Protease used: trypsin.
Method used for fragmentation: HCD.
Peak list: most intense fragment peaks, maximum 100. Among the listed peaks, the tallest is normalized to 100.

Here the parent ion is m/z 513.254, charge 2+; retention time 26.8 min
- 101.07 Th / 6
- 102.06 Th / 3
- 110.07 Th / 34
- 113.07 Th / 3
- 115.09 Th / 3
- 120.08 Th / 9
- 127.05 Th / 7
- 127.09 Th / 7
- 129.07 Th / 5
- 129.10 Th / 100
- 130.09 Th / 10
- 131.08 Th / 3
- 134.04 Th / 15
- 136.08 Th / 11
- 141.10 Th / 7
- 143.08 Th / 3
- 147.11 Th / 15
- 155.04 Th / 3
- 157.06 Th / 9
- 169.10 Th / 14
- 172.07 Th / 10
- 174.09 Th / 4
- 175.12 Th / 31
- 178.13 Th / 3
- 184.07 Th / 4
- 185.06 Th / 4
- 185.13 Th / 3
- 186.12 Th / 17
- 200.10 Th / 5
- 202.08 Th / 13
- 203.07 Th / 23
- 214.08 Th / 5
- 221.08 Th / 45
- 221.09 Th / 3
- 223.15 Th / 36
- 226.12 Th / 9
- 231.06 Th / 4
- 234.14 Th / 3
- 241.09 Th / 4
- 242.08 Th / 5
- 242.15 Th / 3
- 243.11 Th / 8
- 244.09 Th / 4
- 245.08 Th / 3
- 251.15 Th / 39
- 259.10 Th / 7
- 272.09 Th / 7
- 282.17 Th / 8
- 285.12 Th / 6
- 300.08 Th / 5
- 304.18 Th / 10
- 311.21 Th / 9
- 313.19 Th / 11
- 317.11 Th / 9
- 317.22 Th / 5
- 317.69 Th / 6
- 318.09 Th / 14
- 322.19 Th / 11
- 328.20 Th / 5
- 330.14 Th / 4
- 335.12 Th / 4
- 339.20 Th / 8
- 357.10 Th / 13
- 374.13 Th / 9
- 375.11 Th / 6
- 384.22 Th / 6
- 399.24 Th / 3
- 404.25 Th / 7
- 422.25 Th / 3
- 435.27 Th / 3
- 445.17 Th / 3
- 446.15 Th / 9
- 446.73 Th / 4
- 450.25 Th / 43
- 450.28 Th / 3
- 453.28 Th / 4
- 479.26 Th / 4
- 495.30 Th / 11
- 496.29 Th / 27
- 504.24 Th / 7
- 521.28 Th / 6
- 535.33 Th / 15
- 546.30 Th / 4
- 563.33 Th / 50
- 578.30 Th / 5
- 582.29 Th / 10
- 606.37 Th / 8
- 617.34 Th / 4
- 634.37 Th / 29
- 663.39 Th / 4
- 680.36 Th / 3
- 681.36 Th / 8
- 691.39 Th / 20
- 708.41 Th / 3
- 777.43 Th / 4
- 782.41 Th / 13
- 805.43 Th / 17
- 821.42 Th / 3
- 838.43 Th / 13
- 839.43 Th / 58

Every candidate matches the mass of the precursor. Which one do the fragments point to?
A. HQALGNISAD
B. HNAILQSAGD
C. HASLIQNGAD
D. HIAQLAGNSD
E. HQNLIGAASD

D, HIAQLAGNSD. Matched b and y ions: 4 for A, 2 for B, 3 for C, 13 for D and 4 for E.

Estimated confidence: confident, 99%
Fragment assignments: 563.33 = b5 | 221.08 = y2 | 450.25 = b4 | 251.15 = b2 | 223.15 = a2 | 110.07 = imm(H) | 634.37 = b6 | 203.07 = y2-H2O | 691.39 = b7 | 805.43 = b8 | 134.04 = y1 | 535.33 = a5 | 318.09 = y3-NH3 | 202.08 = int NS | 322.19 = b3 | 313.19 = int IAQ | 172.07 = int GN | 304.18 = b3-H2O | 374.13 = y4-H2O | 446.15 = y5-NH3 | 317.11 = y3-H2O | 606.37 = a6 | 282.17 = b5 2+ | 243.11 = int AGN | 259.10 = int GNS | 317.69 = b6 2+ | 101.07 = imm(Q) | 375.11 = y4-NH3 | 384.22 = int AQLA | 200.10 = int AQ | 129.07 = int AG | 546.30 = b5-NH3 | 241.09 = int GNS-H2O | 446.73 = b9 2+ | 335.12 = y3 | 617.34 = b6-NH3 | 174.09 = int NS-CO | 330.14 = int AGNS | 663.39 = a7 | 184.07 = int NS-H2O | 777.43 = a8 | 185.13 = int IA | 445.17 = y5-H2O | 242.15 = int QL | 422.25 = a4